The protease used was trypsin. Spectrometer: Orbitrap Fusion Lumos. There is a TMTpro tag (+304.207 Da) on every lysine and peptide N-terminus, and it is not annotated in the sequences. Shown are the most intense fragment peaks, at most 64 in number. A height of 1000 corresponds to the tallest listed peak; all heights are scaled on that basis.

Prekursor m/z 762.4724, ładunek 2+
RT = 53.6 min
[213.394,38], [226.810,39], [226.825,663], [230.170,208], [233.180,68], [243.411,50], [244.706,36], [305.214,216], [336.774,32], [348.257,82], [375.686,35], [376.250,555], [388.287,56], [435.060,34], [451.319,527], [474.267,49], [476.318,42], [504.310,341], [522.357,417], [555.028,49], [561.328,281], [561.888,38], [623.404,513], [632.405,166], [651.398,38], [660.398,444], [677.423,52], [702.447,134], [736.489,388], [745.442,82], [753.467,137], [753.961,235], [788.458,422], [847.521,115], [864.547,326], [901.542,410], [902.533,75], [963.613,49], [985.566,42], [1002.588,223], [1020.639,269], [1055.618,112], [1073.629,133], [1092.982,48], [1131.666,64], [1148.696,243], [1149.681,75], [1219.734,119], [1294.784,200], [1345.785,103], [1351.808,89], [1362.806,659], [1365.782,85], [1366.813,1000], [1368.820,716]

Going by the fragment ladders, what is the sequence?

The neutral mass calculated from the precursor m/z 762.4724 and charge 2+ is 1522.930 Da.

y ions read from the C-terminal end; the starting point is water plus a proton (19.018):
y1 451.319: +432.301 = K(+304.21)
y2 522.357: +71.038 = A
y3 623.404: +101.047 = T
y4 736.489: +113.085 = L/I
y5 864.547: +128.058 = Q
y6 963.613: +99.066 = V
y7 1020.639: +57.026 = G
y8 1148.696: +128.057 = Q
Last y ion to whole peptide (MH+): 375.24 = A with the terminal +304.21

b series, N-terminal residue first, counted from a proton (1.007):
b1 376.250: +375.243 = A with the terminal +304.21
b2 504.310: +128.060 = Q
b3 561.328: +57.018 = G
b4 660.398: +99.070 = V
b5 788.458: +128.060 = Q
b6 901.542: +113.084 = L/I
b7 1002.588: +101.046 = T
b8 1073.629: +71.041 = A
From the last b ion up to MH+ less water: 432.30 = K(+304.21)

Peptide match AQGVQLTAK; calc. mass 1522.933 Da. The steps do not tell L from I, so the letters chosen there are not shown by the ladders.

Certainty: very strong
Fragment ions:
- y1+, 451.319
- y2+, 522.357
- y3+, 623.404
- y4+, 736.489
- y5+, 864.547
- y6+, 963.613
- y7+, 1020.639
- y8+, 1148.696
- b1+, 376.250
- b2+, 504.310
- b3+, 561.328
- b4+, 660.398
- b5+, 788.458
- b6+, 901.542
- b7+, 1002.588
- b8+, 1073.629
- y5-NH3+, 847.521
- y8-NH3+, 1131.666
- b7-NH3+, 985.566
- b8-H2O+, 1055.618
- a1+, 348.257
- a2+, 476.318
- a4+, 632.405
- precursor-H2O++, 753.467
- precursor-NH3++, 753.961
- whole tag, 305.214